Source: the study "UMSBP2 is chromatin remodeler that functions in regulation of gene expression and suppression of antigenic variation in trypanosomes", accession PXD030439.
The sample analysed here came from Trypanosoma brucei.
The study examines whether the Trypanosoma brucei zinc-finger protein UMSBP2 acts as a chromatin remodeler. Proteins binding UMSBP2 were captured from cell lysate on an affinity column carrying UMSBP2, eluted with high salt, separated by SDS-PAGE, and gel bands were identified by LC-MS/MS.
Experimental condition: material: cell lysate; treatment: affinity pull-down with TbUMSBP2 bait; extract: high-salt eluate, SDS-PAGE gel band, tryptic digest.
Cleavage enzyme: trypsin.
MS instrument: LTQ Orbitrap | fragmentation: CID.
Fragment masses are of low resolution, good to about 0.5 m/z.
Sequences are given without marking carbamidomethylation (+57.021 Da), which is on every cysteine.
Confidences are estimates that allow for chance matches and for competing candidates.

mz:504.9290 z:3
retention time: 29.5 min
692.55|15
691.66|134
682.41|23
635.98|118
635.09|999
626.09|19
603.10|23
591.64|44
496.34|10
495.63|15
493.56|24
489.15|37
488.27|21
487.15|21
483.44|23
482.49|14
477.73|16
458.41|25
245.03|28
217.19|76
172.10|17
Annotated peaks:
- 217.19: a2
- 245.03: b2
- 489.15: y8(2+)
- 635.09: y11(2+)
- 682.41: y12-H2O(2+)
- 691.66: y12(2+)
Putative IDs: {"MISGM(+15.99)YLGEIARR": "90%"}
Mods: oxidation on M5; Precursor error: +4.2 ppm; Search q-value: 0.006; Order not fixed by the main ion series: S3-M5, Y6-R13